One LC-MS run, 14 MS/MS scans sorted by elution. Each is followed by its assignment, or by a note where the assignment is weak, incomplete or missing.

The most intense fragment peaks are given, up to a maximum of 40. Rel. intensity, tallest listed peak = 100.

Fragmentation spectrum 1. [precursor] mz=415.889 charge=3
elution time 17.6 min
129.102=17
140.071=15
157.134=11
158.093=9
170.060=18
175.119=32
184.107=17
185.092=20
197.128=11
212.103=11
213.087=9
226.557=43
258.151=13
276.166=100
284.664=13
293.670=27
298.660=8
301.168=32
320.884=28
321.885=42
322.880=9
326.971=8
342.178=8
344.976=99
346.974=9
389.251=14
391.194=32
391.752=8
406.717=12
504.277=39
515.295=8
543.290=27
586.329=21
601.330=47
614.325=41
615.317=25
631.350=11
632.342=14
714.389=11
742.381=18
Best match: ALRDSAQLDTR (confidence 99%)
Interpreted peaks: {"y1": 175.119, "y2": 276.166, "y3": 391.194, "y4": 504.277, "y5": 632.342, "b5": 543.290, "b6": 614.325, "b7": 742.381, "y1-NH3": 158.093, "y5-NH3": 615.317, "b6-H2O(2+)": 298.660, "a2": 157.134, "a5": 515.295, "a6": 586.329, "a7": 714.389}

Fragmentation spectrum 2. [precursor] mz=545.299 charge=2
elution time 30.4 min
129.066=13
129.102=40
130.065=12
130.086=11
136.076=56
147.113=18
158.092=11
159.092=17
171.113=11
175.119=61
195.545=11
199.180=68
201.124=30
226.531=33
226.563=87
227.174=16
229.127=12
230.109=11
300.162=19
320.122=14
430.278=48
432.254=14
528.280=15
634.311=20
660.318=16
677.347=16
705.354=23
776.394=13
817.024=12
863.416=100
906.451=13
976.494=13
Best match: LLSAASDGSIR (confidence 99%)
Interpreted peaks: {"y1": 175.119, "y4": 432.254, "y6": 634.311, "y7": 705.354, "y8": 776.394, "y9": 863.416, "y10": 976.494, "b2": 227.174, "y1-NH3": 158.092, "a2": 199.180}

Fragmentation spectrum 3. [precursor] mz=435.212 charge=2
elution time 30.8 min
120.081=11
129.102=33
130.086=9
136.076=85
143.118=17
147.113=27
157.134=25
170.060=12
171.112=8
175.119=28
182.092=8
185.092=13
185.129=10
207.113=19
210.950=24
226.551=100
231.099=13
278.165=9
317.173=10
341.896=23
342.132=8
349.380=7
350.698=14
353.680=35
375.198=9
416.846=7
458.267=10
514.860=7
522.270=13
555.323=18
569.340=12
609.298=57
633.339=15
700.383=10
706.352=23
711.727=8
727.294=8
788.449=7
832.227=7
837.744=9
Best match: YPSFAER (confidence 98%)
Interpreted peaks: {"y1": 175.119, "y3": 375.198, "y4": 522.270, "y5": 609.298, "y6": 706.352, "y6(2+)": 353.680, "imm. F": 120.081, "imm. Y": 136.076}

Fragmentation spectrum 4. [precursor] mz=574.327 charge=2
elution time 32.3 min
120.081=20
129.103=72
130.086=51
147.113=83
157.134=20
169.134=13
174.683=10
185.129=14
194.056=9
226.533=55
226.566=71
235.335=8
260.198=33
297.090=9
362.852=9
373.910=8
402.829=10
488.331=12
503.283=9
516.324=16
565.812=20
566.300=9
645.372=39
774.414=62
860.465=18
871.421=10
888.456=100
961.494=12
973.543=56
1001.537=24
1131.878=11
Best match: RVFLEENLK (confidence 99%)
Interpreted peaks: {"y1": 147.113, "y2": 260.198, "y4": 503.283, "b4": 516.324, "b5": 645.372, "b6": 774.414, "b7": 888.456, "b8": 1001.537, "y1-H2O": 129.103, "y1-NH3": 130.086, "y8-H2O": 973.543, "a4": 488.331, "a7": 860.465, "prec-NH3(2+)": 565.812, "imm. F": 120.081}

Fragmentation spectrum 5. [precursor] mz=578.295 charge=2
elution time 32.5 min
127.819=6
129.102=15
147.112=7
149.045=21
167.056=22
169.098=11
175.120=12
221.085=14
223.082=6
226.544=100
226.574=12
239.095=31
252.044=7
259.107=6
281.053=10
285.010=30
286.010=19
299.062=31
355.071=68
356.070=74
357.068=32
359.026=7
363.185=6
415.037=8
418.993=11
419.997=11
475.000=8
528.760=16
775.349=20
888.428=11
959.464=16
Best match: VPAIENEPMR (confidence 90%)
Interpreted peaks: {"y1": 175.120, "y6": 775.349, "y7": 888.428, "y8": 959.464, "y9(2+)": 528.760}

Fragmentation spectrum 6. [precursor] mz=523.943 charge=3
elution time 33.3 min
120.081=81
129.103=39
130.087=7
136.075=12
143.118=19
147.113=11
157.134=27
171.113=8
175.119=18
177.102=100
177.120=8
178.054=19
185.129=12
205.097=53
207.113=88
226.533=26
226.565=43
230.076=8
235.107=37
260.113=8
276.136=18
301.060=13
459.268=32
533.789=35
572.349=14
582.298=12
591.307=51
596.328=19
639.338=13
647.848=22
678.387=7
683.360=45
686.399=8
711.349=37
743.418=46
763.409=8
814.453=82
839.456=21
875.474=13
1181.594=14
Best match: GFAIDGGLKDANHVR (confidence 99%)
Interpreted peaks: {"y1": 175.119, "y5": 596.328, "y6": 711.349, "y7": 839.456, "y10(2+)": 533.789, "y11": 1181.594, "y11(2+)": 591.307, "y12(2+)": 647.848, "y13(2+)": 683.360, "b2": 205.097, "b3": 276.136, "y11-H2O(2+)": 582.298, "y12-NH3(2+)": 639.338, "a2": 177.102, "internal-GL-CO": 143.118, "internal-AI-CO": 157.134, "internal-GL": 171.113, "internal-AI": 185.129, "internal-DGG": 230.076, "imm. F": 120.081}

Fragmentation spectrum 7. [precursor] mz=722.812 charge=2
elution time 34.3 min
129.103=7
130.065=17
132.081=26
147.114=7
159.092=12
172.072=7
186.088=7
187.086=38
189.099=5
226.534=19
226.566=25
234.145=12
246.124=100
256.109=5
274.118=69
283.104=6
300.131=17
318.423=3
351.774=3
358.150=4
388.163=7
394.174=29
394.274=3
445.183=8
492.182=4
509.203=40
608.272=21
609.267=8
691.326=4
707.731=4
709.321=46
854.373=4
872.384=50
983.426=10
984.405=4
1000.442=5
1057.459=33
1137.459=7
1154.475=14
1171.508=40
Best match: SWNGQYTVDC(+57.02)SK (confidence 99%)
Interpreted peaks: {"y1": 147.114, "y2": 234.145, "y3": 394.174, "y4": 509.203, "y5": 608.272, "y6": 709.321, "y7": 872.384, "y8": 1000.442, "y9": 1057.459, "y10": 1171.508, "b2": 274.118, "b3": 388.163, "b4": 445.183, "y1-H2O": 129.103, "y4-NH3": 492.182, "y7-H2O": 854.373, "y8-NH3": 983.426, "y10-NH3": 1154.475, "b2-H2O": 256.109, "a2": 246.124, "internal-NG": 172.072, "internal-GQ": 186.088, "internal-NGQ": 300.131, "internal-WNG": 358.150, "imm. W": 159.092}

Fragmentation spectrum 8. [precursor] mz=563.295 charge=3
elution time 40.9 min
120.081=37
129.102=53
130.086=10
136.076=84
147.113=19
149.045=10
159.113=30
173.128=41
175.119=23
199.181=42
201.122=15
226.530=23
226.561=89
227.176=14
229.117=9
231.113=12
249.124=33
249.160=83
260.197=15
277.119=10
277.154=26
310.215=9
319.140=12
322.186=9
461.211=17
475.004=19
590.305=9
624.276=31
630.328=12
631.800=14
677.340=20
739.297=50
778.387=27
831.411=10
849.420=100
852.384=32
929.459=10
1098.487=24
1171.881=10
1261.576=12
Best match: IITVSSSASHLC(+57.02)GDIK (confidence 90%)
Interpreted peaks: {"y1": 147.113, "y2": 260.197, "y8": 929.459, "y12": 1261.576, "b2": 227.176, "y1-H2O": 129.102, "y1-NH3": 130.086, "b3-H2O": 310.215, "a2": 199.181}
Probably co-isolated: YLATSASAWR, charge 2, m/z 563.29; its peaks: y1 175.119, b2 277.154, y5 590.305, y6 677.340, y7 778.387, y8 849.420

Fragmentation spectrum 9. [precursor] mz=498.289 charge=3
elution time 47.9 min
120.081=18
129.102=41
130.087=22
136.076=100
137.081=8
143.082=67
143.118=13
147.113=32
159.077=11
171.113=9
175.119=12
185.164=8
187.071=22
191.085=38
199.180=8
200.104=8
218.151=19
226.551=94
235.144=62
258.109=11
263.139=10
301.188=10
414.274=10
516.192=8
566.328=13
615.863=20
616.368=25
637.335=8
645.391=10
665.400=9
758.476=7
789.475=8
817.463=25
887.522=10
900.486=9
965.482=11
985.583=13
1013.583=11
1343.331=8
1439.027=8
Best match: YVVSYRPTLPVAK (confidence 99%)
Interpreted peaks: {"y1": 147.113, "y2": 218.151, "y4": 414.274, "y10(2+)": 566.328, "y11(2+)": 615.863, "y12(2+)": 665.400, "b2": 263.139, "y1-H2O": 129.102, "y1-NH3": 130.087, "a2": 235.144, "imm. Y": 136.076, "imm. Y+i": 137.081, "y11(2+)+i": 616.368}

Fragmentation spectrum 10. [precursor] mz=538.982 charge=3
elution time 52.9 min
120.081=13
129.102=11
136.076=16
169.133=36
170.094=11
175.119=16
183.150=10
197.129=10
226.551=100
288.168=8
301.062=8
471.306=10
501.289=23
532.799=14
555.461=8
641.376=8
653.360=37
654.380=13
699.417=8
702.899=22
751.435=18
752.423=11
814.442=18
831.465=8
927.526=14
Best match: LPVAGLHIDLDRAPK (confidence 99%)
Interpreted peaks: {"y4": 471.306, "y6": 699.417, "y7": 814.442, "y8": 927.526, "y9(2+)": 532.799, "y12(2+)": 653.360, "y13(2+)": 702.899, "y14(2+)": 751.435, "y14(3+)": 501.289, "y1-H2O": 129.102, "a2": 183.150}

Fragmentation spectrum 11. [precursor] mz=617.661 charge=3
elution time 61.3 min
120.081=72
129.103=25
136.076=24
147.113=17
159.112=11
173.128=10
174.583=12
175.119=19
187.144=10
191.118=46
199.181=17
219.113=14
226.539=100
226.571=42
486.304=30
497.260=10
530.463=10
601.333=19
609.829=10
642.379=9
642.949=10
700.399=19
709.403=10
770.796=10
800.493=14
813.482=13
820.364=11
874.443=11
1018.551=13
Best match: AFTNSLM(+15.99)KELVDTPIR (confidence 75%) / AFTNSLM(+15.99)KEIVDTPIR (confidence 10%)
I/L variants: identical fragment masses.
Interpreted peaks, taking the likeliest candidate: {"y1": 175.119, "y4": 486.304, "y5": 601.333, "y6": 700.399, "y7": 813.482, "b2": 219.113, "a2": 191.118, "imm. F": 120.081}

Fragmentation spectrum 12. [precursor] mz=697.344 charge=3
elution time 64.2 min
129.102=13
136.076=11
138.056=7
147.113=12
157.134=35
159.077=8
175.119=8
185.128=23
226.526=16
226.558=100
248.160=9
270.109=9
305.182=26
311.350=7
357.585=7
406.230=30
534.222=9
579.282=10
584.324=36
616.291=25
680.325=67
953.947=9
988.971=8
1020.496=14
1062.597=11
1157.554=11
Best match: IASESAQFVHGFSLPGEADK (confidence 90%)
Interpreted peaks: {"y1": 147.113, "y6": 616.291, "y10": 1020.496, "y11": 1157.554, "y11(2+)": 579.282, "y19(2+)": 988.971, "b2": 185.128, "y1-H2O": 129.102, "a2": 157.134}

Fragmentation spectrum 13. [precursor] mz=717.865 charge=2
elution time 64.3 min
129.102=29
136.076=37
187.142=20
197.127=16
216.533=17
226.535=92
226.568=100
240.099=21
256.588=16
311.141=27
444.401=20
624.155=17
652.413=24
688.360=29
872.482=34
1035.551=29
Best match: EQAAYAIGDLVER (confidence 90%)
Interpreted peaks: {"y6": 688.360, "y8": 872.482, "y9": 1035.551, "b2-H2O": 240.099, "b3-H2O": 311.141, "imm. Y": 136.076}

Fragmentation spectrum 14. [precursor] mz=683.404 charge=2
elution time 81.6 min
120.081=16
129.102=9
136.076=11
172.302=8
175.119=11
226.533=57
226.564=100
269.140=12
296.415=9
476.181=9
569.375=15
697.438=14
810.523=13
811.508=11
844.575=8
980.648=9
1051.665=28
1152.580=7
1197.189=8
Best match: QWAGLIQPIALR (confidence 90%)
Interpreted peaks: {"y1": 175.119, "y5": 569.375, "y6": 697.438, "y7": 810.523, "y10": 1051.665}

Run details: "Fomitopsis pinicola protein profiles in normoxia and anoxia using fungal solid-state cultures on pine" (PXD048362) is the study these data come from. Source organism: Fomitopsis pinicola. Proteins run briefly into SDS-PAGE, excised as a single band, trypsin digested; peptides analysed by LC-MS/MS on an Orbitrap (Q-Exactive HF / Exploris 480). The digesting enzyme was trypsin. The instrument in this experiment was Orbitrap Exploris 480.